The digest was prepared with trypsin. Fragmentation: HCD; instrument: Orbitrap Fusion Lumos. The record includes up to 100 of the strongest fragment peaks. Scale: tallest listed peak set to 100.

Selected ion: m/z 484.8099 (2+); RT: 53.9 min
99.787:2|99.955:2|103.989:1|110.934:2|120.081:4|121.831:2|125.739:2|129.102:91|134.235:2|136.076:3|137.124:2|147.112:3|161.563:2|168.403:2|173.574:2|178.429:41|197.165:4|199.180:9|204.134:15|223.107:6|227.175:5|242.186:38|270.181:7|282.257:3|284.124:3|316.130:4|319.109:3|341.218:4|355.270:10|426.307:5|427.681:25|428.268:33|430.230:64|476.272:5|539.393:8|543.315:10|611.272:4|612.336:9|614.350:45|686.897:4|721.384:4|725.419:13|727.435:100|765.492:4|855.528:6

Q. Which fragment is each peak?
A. 129.102 [y1-H2O] | 147.112 [y1] | 204.134 [y2] | 242.186 [b2] | 284.124 [int(PEG)] | 355.270 [b3] | 426.307 [b4] | 428.268 [y8 2+] | 430.230 [y4] | 539.393 [b5] | 543.315 [y5] | 614.350 [y6] | 727.435 [y7] | 765.492 [b7] | 855.528 [y8]

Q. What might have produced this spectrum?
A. LKLAIPEGK
Match confidence: 0.99

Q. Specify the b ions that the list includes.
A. b2, b3, b4, b5 and b7.